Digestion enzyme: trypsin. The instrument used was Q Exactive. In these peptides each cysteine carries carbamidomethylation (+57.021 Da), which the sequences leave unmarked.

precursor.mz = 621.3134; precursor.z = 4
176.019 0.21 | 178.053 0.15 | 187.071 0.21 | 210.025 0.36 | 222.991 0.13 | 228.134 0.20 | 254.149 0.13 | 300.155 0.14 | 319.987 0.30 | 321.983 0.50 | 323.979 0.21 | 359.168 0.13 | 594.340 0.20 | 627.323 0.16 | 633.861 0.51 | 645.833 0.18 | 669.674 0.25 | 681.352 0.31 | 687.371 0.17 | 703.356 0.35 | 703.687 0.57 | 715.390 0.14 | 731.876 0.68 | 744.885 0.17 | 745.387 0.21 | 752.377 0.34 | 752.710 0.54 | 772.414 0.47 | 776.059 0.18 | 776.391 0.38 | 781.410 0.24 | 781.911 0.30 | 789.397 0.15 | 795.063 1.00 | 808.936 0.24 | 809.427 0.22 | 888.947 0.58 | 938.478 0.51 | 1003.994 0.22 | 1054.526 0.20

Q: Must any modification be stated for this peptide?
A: No, nothing to report.

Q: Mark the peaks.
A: 594.340 is y10++; 687.371 is y12++ +AD; 744.885 is y13++ +D; 808.936 is y14++ +K; 888.947 is y15++ +C; 938.478 is y16++ +V; 1003.994 is y17++ +M; 669.674 is y17+++; 1054.526 is y18++ +T; 703.356 is y18+++; 752.377 is y19+++ +F; 776.059 is y20+++ +A; 795.063 is y21+++ +G; 228.134 is b3 +VGA; 703.687 is y18+++ isotope; 745.387 is y13++ isotope; 752.710 is y19+++ isotope; 776.391 is y20+++ isotope

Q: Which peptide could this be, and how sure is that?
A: VGAFTMVCKDADEAKRVESQLK, probability 0.99